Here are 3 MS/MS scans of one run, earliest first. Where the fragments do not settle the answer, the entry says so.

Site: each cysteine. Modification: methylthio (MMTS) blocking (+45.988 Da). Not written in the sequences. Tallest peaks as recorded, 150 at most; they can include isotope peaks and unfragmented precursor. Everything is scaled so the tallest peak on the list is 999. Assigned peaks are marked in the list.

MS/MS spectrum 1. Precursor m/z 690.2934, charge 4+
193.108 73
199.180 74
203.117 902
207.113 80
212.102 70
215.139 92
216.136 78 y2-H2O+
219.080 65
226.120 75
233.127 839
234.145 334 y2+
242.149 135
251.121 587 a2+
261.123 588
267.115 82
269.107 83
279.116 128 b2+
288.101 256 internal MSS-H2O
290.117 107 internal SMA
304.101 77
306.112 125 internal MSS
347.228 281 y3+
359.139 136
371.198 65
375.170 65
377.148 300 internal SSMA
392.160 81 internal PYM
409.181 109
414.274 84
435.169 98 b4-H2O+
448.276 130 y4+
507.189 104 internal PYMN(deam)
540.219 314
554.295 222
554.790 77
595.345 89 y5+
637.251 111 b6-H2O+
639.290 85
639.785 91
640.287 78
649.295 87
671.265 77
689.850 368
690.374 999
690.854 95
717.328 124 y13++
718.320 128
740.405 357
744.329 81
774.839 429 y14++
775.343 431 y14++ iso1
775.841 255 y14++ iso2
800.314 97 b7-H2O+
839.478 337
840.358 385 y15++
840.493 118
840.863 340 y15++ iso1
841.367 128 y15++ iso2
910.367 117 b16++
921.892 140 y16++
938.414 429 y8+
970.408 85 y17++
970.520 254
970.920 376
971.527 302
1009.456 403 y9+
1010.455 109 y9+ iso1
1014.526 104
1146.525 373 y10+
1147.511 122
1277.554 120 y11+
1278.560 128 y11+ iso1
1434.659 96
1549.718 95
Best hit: FMSSMAYPYMN(deam)GVMHAGHCFTLSK at M+1
Estimated confidence: 90%

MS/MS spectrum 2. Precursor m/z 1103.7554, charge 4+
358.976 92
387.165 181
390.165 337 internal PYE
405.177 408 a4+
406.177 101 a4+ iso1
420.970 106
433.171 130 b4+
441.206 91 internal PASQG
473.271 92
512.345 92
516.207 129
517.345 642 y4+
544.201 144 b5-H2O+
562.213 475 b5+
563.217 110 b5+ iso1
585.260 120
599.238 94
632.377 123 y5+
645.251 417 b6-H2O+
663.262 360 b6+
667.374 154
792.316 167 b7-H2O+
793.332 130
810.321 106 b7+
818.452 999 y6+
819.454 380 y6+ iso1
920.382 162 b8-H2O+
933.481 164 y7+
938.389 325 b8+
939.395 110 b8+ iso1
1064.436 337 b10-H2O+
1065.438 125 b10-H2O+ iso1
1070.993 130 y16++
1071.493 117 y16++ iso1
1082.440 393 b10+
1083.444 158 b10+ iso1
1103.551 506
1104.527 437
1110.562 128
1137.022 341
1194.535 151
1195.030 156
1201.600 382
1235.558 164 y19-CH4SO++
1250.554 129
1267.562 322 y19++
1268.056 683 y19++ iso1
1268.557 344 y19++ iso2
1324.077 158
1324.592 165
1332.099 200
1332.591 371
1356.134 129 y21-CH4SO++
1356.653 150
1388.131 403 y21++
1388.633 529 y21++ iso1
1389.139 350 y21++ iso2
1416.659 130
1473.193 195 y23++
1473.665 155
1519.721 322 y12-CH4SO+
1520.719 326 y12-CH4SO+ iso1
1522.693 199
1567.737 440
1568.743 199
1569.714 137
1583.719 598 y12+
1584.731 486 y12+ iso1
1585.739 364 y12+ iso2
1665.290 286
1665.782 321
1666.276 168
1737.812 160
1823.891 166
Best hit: DGPYETFQGSPASQGILQFDMWDQKPYGM(ox)WDWDTLRK at M+2
Estimated confidence: 45%
Alternatives: DGPYETFQGSPASQGILQFDM(ox)WDQKPYGMWDWDTLRK at M+2 - 25%; DGPYETFQGSPASQGILQFDMW(ox)DQKPYGMWDWDTLRK at M+2 - 15%

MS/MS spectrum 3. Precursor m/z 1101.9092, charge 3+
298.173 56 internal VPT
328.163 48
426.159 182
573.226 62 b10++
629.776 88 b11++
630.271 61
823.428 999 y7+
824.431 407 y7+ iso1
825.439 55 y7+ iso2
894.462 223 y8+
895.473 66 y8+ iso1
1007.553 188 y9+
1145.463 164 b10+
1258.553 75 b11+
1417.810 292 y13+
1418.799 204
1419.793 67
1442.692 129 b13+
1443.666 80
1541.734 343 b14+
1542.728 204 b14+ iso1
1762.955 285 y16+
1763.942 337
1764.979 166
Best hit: IMGHYENANN(deam)LLAVPTFPLSLLAPPTSFFK
Estimated confidence: 35%
Alternatives: IMGHYEN(deam)ANNLLAVPTFPLSLLAPPTSFFK - 30%; IMGHYENAN(deam)NLLAVPTFPLSLLAPPTSFFK - 20%

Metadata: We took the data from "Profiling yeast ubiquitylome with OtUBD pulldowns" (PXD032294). Organism(s): Saccharomyces cerevisiae. Yeast grown in YPD to mid-log phase and lysed by cryogrinding with NEM. Lysate was native or urea-denatured, then pulled down with OtUBD or control resin and eluted with glycine pH 2.5. Proteins were MMTS-alkylated, trypsin-digested and analysed by LC-MS/MS on a Q Exactive. Sample conditions: material: whole cell lysate, affinity pulldown eluate; medium: YPD; time: mid-exponential phase. For digestion, trypsin was used. Data were collected on Q Exactive.